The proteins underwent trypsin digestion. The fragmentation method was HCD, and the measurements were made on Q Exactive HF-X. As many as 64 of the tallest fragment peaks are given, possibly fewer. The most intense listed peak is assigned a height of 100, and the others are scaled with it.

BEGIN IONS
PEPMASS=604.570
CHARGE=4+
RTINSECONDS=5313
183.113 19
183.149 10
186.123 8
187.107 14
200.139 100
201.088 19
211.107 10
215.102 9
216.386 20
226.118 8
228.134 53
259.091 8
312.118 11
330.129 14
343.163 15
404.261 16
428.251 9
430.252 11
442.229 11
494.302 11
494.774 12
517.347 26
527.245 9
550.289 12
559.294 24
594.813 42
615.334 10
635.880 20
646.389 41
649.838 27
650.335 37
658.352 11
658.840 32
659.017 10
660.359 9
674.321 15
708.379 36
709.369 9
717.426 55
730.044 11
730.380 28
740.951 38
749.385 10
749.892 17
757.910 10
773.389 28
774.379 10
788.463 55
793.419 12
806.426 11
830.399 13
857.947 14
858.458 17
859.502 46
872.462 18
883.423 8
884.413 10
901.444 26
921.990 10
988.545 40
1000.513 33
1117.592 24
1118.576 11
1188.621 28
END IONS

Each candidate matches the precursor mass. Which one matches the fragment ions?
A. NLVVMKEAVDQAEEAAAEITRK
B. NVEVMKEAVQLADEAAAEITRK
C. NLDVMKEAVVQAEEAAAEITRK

Answer: C
Number of matched b and y ions: 18 for A, 19 for B and 28 for C.

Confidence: 99%
Ions assigned: internal-DV-CO at 187.11, a2 at 200.14, internal-EA at 201.09, b2-NH3 at 211.11, internal-DV at 215.10, b2 at 228.13, internal-EE at 259.09, internal-AEE-H2O at 312.12, internal-AEE at 330.13, b3 at 343.16, y3 at 404.26, internal-KEAV at 428.25, y8++ at 430.25, b4 at 442.23, y9++ at 494.77, y4 at 517.35, b10++ at 550.29, y10++ at 559.29, y11++ at 594.81, y5 at 646.39, b12++ at 649.84, y12-NH3++ at 650.34, y12++ at 658.84, y13++ at 708.38, y6 at 717.43, y20+++ at 730.04, y20+++ isotope at 730.38, y14-NH3++ at 749.39, y14-NH3++ isotope at 749.89, y14++ at 757.91, y7 at 788.46, y15++ at 793.42, b7 at 830.40, y16++ at 857.95, y8 at 859.50, b8-H2O at 883.42, b8-NH3 at 884.41, b8 at 901.44, y17++ at 921.99, y9 at 988.55, b9 at 1000.51, y10 at 1117.59, y11 at 1188.62